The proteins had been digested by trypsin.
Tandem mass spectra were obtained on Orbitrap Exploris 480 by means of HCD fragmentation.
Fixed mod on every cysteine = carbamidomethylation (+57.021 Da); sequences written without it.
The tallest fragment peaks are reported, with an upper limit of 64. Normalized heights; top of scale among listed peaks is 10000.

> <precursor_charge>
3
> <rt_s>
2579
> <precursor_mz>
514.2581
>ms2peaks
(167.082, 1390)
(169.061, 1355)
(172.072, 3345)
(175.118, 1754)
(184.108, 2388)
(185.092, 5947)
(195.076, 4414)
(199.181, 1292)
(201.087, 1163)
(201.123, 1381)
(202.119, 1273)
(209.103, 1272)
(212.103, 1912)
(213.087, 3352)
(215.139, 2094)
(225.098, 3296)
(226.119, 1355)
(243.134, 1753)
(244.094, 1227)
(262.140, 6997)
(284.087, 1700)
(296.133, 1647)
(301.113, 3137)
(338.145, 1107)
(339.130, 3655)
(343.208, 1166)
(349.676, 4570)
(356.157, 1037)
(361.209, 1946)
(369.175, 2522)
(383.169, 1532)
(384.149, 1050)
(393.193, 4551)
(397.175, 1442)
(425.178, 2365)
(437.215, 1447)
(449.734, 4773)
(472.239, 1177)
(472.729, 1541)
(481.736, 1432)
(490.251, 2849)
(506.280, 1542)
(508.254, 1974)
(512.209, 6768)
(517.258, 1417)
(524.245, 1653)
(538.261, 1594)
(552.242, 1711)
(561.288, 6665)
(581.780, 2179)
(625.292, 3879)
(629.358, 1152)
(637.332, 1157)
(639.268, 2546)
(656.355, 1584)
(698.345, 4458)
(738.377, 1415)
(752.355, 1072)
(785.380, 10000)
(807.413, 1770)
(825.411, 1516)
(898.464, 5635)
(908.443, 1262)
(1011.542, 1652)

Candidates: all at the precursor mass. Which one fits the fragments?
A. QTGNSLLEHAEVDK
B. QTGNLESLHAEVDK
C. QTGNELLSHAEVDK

Answer: C, QTGNELLSHAEVDK.

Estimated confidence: very strong, 99%
Peak labels: 172.072 -> internal GN, 201.087 -> internal AE, 201.123 -> internal LS, 202.119 -> a2, 209.103 -> internal HA, 212.103 -> b2-H2O, 213.087 -> b2-NH3, 215.139 -> internal EL-CO, 225.098 -> internal SH, 243.134 -> internal EL, 244.094 -> internal NE, 262.140 -> y2, 296.133 -> internal SHA, 301.113 -> internal GNE, 338.145 -> internal HAE, 349.676 -> y6²⁺, 361.209 -> y3, 383.169 -> b4-H2O, 384.149 -> b4-NH3, 393.193 -> y7²⁺, 425.178 -> internal SHAE, 437.215 -> internal HAEV, 449.734 -> y8²⁺, 472.239 -> y4-H2O, 481.736 -> b9-H2O²⁺, 490.251 -> y4, 506.280 -> y9²⁺, 508.254 -> precursor-H2O³⁺, 512.209 -> b5-H2O, 517.258 -> b10-H2O²⁺, 561.288 -> y5, 581.780 -> b11-H2O²⁺, 625.292 -> b6-H2O, 698.345 -> y6, 738.377 -> b7-H2O, 785.380 -> y7, 825.411 -> b8-H2O, 898.464 -> y8, 1011.542 -> y9